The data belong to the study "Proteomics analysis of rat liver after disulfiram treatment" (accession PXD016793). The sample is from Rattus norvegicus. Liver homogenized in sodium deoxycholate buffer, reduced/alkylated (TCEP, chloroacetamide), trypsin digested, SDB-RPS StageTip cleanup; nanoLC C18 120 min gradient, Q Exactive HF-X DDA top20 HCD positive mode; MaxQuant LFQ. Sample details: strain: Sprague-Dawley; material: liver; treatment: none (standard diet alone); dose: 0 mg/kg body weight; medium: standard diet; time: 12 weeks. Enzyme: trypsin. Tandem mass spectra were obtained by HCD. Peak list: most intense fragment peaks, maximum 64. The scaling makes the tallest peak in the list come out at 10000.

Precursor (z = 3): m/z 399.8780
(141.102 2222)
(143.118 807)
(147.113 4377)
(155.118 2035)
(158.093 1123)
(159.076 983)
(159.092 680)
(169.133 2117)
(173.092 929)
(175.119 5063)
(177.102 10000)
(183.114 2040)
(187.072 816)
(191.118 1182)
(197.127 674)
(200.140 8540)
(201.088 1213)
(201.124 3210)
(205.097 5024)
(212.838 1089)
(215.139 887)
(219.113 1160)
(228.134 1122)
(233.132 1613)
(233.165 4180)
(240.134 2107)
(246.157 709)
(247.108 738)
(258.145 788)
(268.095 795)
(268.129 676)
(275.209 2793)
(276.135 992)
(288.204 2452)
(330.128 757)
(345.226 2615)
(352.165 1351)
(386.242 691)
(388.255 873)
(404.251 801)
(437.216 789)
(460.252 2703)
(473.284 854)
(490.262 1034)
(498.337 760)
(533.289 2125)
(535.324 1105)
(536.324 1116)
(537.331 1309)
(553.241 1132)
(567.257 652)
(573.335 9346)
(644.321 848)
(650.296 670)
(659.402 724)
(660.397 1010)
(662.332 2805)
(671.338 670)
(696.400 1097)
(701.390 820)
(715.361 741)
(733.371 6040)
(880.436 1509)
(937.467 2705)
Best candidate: IFGFAEEEKK - near certain, 99%
Calculated monoisotopic mass: 1196.6077 Da
Explained intensity: 27%
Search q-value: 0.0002
Organism: Rattus norvegicus
Neutral mass: 1196.612 Da
Stretches of unproven order: I1-F2
Ion assignments:
* 147.113 = y(1) +K
* 275.209 = y(2) +K
* 404.251 = y(3) +E
* 533.289 = y(4) +E
* 662.332 = y(5) +E
* 733.371 = y(6) +A
* 880.436 = y(7) +F
* 937.467 = y(8) +G
* 386.242 = y(3)-H2O
* 258.145 = y(4)-H2O++
* 644.321 = y(5)-H2O
* 715.361 = y(6)-H2O
* 233.165 = a(2)
* 276.135 = int. GFA
* 330.128 = int. AEE
* 352.165 = int. FGF